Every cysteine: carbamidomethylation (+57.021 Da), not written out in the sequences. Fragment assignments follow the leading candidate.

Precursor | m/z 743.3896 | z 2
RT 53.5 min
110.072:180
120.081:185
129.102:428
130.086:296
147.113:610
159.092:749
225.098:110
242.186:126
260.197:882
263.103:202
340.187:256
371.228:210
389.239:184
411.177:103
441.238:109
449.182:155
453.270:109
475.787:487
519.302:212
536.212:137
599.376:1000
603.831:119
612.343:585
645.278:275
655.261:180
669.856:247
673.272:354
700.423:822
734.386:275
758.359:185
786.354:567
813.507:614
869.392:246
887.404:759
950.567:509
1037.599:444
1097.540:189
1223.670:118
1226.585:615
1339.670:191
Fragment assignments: 147.11 (y1 +K) | 260.20 (y2 +L) | 389.24 (y3 +E) | 599.38 (y5 +PL) | 700.42 (y6 +T) | 813.51 (y7 +L) | 950.57 (y8 +H) | 475.79 (y8^2) | 1037.60 (y9 +S) | 519.30 (y9^2) | 1223.67 (y10 +W) | 612.34 (y10^2) | 669.86 (y11^2 +N(deam)) | 263.10 (b2 +FN(deam)) | 449.18 (b3 +W) | 536.21 (b4 +S) | 673.27 (b5 +H) | 786.35 (b6 +L) | 887.40 (b7 +T) | 1097.54 (b9 +PL) | 1226.59 (b10 +E) | 1339.67 (b11 +L) | 129.10 (y1-H2O) | 130.09 (y1-NH3) | 242.19 (y2-H2O) | 371.23 (y3-H2O) | 603.83 (y10-NH3^2) | 655.26 (b5-H2O) | 869.39 (b7-H2O) | 645.28 (a5) | 758.36 (a6) | 734.39 (precursor-H2O^2) | 225.10 (internal SH) | 340.19 (internal PLE) | 411.18 (internal WSH) | 453.27 (internal PLEL) | 110.07 (Imm-H) | 120.08 (Imm-F) | 159.09 (Imm-W)
Putative IDs:
1) FN(deam)WSHLTPLELK: almost certain
Formula: C71H104N16O19 | Monoisotopic mass: 1484.7664 Da | Precursor mass error: -1.2 ppm | Share of listed intensity explained: 99% | Protein: Beta-galactosidase-1-like protein 3 (GLB1L3, Q8NCI6) | Protein's organism: Homo sapiens

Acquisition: The origin of the sample is Homo sapiens. Cleavage enzyme: trypsin. MS2 fragmentation method: HCD.